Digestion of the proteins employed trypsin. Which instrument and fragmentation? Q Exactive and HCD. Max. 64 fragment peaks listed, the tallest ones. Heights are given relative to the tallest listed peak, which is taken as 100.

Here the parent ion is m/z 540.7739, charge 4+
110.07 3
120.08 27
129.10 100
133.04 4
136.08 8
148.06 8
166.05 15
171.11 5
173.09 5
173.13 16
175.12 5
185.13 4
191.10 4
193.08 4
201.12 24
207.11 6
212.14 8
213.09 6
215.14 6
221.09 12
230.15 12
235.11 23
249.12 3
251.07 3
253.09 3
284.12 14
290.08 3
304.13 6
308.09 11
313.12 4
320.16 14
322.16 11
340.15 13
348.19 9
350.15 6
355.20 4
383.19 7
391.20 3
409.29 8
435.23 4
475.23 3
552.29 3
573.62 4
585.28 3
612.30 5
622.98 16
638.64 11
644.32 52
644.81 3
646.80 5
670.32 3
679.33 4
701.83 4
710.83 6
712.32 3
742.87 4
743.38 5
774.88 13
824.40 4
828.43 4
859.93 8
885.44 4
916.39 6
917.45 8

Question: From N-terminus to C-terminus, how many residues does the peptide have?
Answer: 18 residues long.

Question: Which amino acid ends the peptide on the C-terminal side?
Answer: R, that is, arginine.

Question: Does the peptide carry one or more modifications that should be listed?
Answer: Yes, the following: oxidation on M16.

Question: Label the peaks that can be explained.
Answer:
- y1 +R, 175.12
- y3 +M[Oxidation]I, 435.23
- y7 2+, 475.23
- y10 2+ +EVD, 646.80
- y11 2+ +Q, 710.83
- y12 2+ +K, 774.88
- y13 2+ +V, 824.40
- y14 2+ +A, 859.93
- y14 3+, 573.62
- y15 2+ +D, 917.45
- y16 3+ +P, 644.32
- b2 +TK, 230.15
- y11-H2O 2+, 701.83
- y12-CH4SO 2+, 742.87
- y15-CH4SO 2+, 885.44
- b2-H2O, 212.14
- internal PDA, 284.12
- internal PDAV, 383.19
- y12-CH4SO 2+ isotope, 743.38

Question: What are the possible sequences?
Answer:
* TKPDAVKQEVDRNEDM[Oxidation]IR | confident